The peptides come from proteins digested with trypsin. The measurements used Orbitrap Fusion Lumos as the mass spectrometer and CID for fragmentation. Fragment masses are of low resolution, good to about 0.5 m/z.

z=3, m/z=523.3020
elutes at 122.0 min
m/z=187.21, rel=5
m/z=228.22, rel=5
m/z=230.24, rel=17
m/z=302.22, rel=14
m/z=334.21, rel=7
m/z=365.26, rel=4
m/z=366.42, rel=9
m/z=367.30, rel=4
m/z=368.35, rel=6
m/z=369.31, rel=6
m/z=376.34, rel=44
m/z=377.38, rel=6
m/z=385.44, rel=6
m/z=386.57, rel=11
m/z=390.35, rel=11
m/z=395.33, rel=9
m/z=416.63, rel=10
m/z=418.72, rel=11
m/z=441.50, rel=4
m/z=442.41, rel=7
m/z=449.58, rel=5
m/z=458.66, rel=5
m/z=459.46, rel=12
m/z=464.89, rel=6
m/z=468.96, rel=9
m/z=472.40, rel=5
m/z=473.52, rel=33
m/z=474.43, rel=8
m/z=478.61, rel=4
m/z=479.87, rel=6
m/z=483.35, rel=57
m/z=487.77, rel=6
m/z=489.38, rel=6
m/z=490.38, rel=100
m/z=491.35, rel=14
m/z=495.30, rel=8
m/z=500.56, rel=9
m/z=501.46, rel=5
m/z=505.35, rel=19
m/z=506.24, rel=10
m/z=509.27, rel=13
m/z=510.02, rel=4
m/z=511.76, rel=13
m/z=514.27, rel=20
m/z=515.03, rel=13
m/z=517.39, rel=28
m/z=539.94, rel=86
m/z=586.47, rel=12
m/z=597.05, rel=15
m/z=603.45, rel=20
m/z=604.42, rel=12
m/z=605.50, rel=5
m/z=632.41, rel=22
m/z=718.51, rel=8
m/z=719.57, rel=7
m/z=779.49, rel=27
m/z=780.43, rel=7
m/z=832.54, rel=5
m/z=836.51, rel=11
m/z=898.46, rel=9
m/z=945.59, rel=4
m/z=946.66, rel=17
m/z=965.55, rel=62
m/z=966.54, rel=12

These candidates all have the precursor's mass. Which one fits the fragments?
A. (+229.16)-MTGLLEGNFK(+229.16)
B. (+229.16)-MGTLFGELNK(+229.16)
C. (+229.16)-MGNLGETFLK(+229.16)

B
Count of matched b and y ions: 4 for A, 13 for B and 5 for C.

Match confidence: confident
Fragment annotation: 302.22 y3 2+, 376.34 y1, 377.38 y1 M+1, 390.35 b5 2+ or a2, 395.33 y5 2+, 418.72 b6 2+, 468.96 y6 2+, 472.40 y2-H2O, 483.35 b7 2+, 490.38 y2, 539.94 b8 2+, 597.05 b9 2+, 603.45 y3, 632.41 b4, 779.49 b5, 780.43 b5 M+1, 836.51 b6, 965.55 b7, 966.54 b7 M+1